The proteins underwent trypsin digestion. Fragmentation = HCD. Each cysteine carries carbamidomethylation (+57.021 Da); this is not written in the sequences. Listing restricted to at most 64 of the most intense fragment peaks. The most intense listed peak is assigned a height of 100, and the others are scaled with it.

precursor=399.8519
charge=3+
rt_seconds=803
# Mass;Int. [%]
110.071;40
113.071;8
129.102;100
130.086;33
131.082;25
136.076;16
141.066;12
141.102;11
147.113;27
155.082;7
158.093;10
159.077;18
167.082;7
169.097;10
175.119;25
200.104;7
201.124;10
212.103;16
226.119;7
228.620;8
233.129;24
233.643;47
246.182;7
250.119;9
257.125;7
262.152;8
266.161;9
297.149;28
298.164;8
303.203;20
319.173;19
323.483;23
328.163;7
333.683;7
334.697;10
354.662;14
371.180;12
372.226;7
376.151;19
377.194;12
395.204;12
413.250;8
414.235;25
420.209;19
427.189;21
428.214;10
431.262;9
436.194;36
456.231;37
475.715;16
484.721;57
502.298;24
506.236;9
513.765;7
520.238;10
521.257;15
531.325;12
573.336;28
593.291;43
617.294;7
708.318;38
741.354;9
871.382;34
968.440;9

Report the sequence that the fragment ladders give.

The neutral mass calculated from the precursor m/z 399.8519 and charge 3+ is 1196.534 Da.

y series read C-terminus first; origin at water plus a proton (19.018):
y1 175.119: +156.101 = R
y2 262.152: +87.033 = S
y3 319.173: +57.021 = G
y4 456.231: +137.058 = H
y5 593.291: +137.060 = H
y6 708.318: +115.027 = tentatively D
y7 871.382: +163.064 = Y
y8 968.440: +97.058 = P
From: last y ion; to: whole peptide (MH+); difference: 229.10 = a gap that may be Q + T (this step gives no order)

Reading, N- to C-terminus: [229.10]PY[115.027]HHGSR (unresolved stretches are given as masses).

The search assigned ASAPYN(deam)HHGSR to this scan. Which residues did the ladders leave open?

229.10 Da is ASA, whose residues add up to 229.106.
115.027 Da is N(deam), whose residues add up to 115.027.
The peptide's calculated mass is 1196.532 Da.

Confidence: 0.99
Identified fragments: imm(H) at 110.071 | a2 at 131.082 | imm(Y) at 136.076 | b2-H2O at 141.066 | internal AP-CO at 141.102 | y1-NH3 at 158.093 | b2 at 159.077 | internal AP at 169.097 | y1 at 175.119 | b3-H2O at 212.103 | y4^2 at 228.620 | y2 at 262.152 | y5^2 at 297.149 | y3 at 319.173 | y8^3 at 323.483 | y6^2 at 354.662 | internal PYN(deam) at 376.151 | y7-H2O^2 at 427.189 | y7^2 at 436.194 | y4 at 456.231 | y8-H2O^2 at 475.715 | y8^2 at 484.721 | y9^2 at 520.238 | y5 at 593.291 | y6 at 708.318 | y7 at 871.382 | y8 at 968.440